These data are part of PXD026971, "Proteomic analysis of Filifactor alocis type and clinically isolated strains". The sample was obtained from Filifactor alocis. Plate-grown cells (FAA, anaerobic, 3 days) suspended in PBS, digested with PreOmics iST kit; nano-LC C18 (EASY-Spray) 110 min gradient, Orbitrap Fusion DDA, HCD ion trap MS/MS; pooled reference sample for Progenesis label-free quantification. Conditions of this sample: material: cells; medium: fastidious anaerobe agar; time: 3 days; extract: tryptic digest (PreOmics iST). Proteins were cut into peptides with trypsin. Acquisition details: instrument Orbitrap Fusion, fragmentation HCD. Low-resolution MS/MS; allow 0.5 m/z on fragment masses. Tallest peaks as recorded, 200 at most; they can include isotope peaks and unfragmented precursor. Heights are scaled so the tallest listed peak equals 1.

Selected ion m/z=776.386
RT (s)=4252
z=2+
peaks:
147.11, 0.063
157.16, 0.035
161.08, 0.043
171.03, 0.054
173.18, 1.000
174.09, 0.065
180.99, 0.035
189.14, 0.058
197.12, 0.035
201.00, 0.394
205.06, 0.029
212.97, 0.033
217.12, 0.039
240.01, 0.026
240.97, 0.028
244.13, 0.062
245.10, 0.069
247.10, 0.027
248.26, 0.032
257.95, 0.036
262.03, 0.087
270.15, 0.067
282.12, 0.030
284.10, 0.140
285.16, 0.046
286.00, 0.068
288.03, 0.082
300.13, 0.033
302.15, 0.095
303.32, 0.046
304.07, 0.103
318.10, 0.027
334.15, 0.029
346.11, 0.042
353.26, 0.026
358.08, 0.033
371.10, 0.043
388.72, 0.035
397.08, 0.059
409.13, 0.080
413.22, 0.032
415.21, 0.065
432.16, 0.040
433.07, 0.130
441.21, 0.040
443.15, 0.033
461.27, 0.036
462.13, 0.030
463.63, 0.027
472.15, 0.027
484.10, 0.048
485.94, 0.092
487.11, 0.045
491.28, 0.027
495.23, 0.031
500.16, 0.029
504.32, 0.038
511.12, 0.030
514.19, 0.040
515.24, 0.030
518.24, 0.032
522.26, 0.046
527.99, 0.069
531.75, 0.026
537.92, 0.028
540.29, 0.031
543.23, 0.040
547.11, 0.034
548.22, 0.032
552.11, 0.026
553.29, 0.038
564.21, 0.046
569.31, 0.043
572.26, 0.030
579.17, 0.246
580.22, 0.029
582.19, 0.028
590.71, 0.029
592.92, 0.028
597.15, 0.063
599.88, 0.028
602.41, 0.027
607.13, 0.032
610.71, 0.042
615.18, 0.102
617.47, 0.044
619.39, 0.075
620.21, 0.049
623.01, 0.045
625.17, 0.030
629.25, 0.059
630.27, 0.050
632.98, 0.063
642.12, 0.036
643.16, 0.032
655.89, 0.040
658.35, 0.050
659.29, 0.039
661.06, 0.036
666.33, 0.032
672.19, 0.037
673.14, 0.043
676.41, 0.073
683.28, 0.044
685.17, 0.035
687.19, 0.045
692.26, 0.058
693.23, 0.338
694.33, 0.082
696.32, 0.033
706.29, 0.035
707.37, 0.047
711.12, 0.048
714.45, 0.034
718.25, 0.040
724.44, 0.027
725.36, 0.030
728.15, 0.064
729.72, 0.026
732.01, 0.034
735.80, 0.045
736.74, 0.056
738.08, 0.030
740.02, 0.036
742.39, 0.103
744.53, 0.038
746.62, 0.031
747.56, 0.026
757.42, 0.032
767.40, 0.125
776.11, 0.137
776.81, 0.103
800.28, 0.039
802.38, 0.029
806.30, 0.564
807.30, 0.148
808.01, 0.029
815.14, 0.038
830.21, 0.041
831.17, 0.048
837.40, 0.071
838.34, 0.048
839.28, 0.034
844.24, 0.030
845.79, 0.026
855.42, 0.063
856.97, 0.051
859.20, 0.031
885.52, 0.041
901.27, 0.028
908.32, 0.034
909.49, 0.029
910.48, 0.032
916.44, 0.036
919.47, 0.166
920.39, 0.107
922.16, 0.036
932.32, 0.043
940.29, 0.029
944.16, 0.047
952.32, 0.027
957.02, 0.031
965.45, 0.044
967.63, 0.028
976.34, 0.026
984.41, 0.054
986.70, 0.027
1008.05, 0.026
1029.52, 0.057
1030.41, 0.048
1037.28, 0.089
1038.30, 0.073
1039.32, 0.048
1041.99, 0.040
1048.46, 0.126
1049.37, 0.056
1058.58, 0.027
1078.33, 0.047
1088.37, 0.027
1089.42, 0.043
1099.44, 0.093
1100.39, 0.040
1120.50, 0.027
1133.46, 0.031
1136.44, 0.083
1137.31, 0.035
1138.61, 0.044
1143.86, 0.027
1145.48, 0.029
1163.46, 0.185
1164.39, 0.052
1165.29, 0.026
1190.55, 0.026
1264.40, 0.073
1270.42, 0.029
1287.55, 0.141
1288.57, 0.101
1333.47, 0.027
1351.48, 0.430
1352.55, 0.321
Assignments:
147.11  y(1) +K
262.03  y(2) +D
409.13  y(3) +M[Oxidation]
522.26  y(4) +L
579.17  y(5) +G
693.23  y(6) +N
806.30  y(7) +I
919.47  y(8) +I
1048.46  y(9) +E
1163.46  y(10) +D
1351.48  y(12) +ST
201.00  b(2) +TV
288.03  b(3) +S
1145.48  y(10)-H2O
371.10  b(4)-H2O
615.18  b(6)-H2O
173.18  a(2)
767.40  precursor-H2O²⁺
580.22  y(5) iso1
694.33  y(6) iso1
807.30  y(7) iso1
920.39  y(8) iso1
1049.37  y(9) iso1
1164.39  y(10) iso1
1352.55  y(12) iso1
Top candidate: TVSTDEIINGLM[Oxidation]DK
Reliability: 0.99
Calculated mass: 1550.7498 Da | Bond coverage: 12 of 13 | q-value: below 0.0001 | Protein: HDIG domain protein (HMPREF0389_01446, D6GTK8) | Residues: 99-112 | Taxon: Filifactor alocis | Order taken from the database: T1-V2